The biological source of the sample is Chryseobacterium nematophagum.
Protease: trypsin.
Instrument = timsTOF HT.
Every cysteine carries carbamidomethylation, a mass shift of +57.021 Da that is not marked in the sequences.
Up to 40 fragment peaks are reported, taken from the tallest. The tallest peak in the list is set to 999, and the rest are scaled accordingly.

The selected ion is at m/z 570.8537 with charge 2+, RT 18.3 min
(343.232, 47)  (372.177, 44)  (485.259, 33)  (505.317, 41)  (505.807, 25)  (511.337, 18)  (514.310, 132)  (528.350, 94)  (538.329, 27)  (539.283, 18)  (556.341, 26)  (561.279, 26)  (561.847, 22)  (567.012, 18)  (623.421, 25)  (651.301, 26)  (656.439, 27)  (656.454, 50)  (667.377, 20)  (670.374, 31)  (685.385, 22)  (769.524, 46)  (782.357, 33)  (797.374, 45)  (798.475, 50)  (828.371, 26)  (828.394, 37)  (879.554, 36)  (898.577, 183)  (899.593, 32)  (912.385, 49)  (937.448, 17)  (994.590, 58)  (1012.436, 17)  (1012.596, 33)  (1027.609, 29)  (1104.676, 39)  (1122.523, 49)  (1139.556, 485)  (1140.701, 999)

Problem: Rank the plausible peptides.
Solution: {"IEELKGKPVK": "secure, 99%"}

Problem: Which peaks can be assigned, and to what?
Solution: 343.232 -> y3, 372.177 -> b3, 485.259 -> b4, 505.807 -> y9-NH3^2, 514.310 -> y9^2, 528.350 -> y5, 561.847 -> precursor-H2O^2, 656.439 -> y6, 670.374 -> b6, 769.524 -> y7, 798.475 -> b7, 898.577 -> y8, 994.590 -> b9, 1027.609 -> y9, 1140.701 -> precursor

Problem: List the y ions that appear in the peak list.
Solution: y3, y5, y6, y7, y8 and y9.